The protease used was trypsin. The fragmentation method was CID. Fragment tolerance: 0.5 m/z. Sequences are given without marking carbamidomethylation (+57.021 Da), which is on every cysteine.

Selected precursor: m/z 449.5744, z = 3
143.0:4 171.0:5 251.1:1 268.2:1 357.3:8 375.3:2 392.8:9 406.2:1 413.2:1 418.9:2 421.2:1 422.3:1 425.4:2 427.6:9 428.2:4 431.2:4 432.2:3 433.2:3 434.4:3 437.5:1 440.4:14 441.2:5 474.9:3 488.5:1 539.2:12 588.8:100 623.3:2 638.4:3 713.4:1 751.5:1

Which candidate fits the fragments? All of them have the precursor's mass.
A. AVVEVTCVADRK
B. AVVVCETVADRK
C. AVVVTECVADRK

Candidate A: AVVEVTCVADRK. Matched b and y ions: 6 for A, 4 for B and 4 for C.

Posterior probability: 98%
Ions assigned: 143.0 [a2] | 171.0 [b2] | 392.8 [y10(3+)] | 474.9 [y8(2+)] | 539.2 [y9(2+)] | 588.8 [y10(2+)] | 638.4 [y11(2+)]